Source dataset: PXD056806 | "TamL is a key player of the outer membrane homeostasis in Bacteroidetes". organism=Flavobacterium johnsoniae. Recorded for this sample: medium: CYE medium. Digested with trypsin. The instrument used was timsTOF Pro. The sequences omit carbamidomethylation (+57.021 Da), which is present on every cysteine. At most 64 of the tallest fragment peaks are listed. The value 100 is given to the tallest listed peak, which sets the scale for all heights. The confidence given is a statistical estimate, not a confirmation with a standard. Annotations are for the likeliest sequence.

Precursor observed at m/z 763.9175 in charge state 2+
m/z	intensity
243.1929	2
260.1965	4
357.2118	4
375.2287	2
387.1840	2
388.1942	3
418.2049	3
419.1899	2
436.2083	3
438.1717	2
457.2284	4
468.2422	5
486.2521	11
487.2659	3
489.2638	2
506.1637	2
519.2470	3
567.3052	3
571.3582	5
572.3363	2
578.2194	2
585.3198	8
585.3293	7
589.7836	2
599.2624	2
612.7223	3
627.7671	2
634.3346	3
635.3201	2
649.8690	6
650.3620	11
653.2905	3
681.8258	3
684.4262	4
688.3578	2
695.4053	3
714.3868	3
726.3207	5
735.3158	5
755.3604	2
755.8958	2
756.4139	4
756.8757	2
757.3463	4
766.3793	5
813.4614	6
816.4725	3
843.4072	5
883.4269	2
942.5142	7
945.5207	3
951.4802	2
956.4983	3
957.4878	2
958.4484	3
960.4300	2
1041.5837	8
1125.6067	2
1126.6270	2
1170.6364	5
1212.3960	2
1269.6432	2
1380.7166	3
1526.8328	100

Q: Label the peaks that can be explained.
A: 260.1965 = y2 | 375.2287 = y3 | 684.4262 = y6 | 813.4614 = y7 | 942.5142 = y8 | 1041.5837 = y9 | 1170.6364 = y10 | 649.8690 = y11++ | 714.3868 = y12++ | 357.2118 = b3 | 486.2521 = b4 | 585.3198 = b5 | 843.4072 = b7 | 956.4983 = b8 | 634.3346 = b11++ | 1380.7166 = b12 | 468.2422 = b4-H2O | 567.3052 = b5-H2O | 1526.8328 = precursor | 387.1840 = int EKE

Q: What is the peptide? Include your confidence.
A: VEKEVEEIPVDIK, probability 99%

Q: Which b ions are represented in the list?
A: b3, b4, b5, b7, b8, b11 and b12.